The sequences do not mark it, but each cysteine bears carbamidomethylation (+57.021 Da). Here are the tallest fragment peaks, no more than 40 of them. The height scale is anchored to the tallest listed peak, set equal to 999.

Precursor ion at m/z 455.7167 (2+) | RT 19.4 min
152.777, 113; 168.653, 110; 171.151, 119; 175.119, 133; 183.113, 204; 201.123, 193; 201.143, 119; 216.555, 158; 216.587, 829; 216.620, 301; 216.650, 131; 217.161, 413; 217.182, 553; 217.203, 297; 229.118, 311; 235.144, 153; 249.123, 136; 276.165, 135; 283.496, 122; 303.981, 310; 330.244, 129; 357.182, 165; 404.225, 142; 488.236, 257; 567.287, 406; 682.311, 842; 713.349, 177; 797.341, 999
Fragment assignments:
175.119 → y1 +R
276.165 → y2 +T
404.225 → y3 +Q
567.287 → y4 +Y
682.311 → y5 +D
797.341 → y6 +D
229.118 → b2 +LD
201.123 → a2
Peptide call: LDDYQTR
Conf.: confident
Mods: none | Molecular formula: C38H59N11O15 | Calculated monoisotopic mass: 909.4192 Da | Explained intensity: 40% | Bonds covered: 6 of 6 | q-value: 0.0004 | Protein match: Caprin-1a isoform X1 (caprin1a, A0ACD6B5T4) | Location: 47-53

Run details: Organism: Danio rerio. Experimental condition: material: photoreceptor outer segments (retina); genotype: bbs1 knockout; time: adult, 5 months; extract: sucrose gradient enriched outer segments. Cleaved with trypsin. Setup: Q Exactive HF, HCD.